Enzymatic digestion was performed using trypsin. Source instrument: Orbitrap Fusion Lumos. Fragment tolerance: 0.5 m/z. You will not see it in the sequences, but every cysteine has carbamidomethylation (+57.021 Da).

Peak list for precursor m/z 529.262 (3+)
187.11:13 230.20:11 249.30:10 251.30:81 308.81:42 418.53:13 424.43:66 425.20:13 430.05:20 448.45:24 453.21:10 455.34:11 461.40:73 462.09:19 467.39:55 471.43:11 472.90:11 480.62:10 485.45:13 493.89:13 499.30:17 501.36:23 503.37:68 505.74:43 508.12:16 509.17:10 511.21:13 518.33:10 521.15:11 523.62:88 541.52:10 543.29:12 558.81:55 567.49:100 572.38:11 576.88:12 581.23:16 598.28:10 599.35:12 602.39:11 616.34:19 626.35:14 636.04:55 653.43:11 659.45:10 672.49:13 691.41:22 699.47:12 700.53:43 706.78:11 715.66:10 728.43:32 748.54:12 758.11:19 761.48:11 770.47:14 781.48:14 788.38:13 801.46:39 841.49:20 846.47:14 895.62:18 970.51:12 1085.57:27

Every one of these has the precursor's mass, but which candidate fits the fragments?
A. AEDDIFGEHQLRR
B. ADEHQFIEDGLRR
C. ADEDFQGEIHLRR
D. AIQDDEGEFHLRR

B = ADEHQFIEDGLRR. Looking at matched b and y ions, we get 9 for A, 20 for B, 6 for C and 6 for D.

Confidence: firm, 99%
Fragment matches: 501.36: y4 | 251.30: y4(2+) | 616.34: y5 | 308.81: y5(2+) | 430.05: y7(2+) | 503.37: y8(2+) | 567.49: y9(2+) | 636.04: y10(2+) | 424.43: y10(3+) | 700.53: y11(2+) | 467.39: y11(3+) | 758.11: y12(2+) | 505.74: y12(3+) | 187.11: b2 | 453.21: b4 | 581.23: b5 | 728.43: b6 | 841.49: b7 | 970.51: b8 | 1085.57: b9 | 543.29: b9(2+) | 523.62: p-H2O(3+)